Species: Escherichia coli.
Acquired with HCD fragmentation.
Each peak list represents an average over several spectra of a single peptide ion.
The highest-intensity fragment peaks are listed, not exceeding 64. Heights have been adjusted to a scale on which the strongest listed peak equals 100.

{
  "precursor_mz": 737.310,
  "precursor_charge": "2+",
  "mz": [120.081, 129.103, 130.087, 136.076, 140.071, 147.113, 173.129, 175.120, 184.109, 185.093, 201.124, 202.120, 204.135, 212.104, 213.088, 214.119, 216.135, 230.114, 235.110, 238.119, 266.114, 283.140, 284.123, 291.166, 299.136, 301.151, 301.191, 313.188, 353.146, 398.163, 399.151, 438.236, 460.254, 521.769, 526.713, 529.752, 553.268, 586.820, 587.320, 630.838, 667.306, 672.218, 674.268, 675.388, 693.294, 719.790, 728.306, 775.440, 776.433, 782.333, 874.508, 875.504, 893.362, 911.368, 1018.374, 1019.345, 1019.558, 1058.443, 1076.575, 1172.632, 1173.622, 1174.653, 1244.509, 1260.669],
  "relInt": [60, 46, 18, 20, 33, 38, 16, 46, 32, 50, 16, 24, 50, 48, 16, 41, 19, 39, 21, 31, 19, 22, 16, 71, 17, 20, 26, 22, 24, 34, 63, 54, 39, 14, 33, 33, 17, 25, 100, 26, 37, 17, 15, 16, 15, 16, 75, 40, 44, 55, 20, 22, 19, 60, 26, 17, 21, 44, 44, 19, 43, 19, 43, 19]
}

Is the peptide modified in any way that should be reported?
No reportable modification.

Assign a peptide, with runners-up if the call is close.
QTADFEDNDFSGK
Match confidence: high, 99%

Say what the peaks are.
m/z 728.31: p-18^2
m/z 291.17: y3
m/z 399.15: b4-17
m/z 911.37: y8
m/z 120.08: F immonium
m/z 782.33: y7
m/z 438.24: y4
m/z 204.14: y2
m/z 212.10: b2-18
m/z 129.10: y1-18
m/z 1058.44: y9
m/z 1244.51: y11
m/z 230.11: b2
m/z 147.11: y1
m/z 667.31: y6
m/z 398.16: b4-18
m/z 1018.37: b9-18
m/z 202.12: a2
m/z 283.14: b3-18
m/z 235.11: FS internal
m/z 301.15: b3
m/z 893.36: y8-18
m/z 130.09: y1-17
m/z 553.27: y5
m/z 213.09: b2-17
m/z 284.12: b3-17

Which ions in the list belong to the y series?
y1, y2, y3, y4, y5, y6, y7, y8, y9 and y11.

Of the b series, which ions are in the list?
b2 and b3.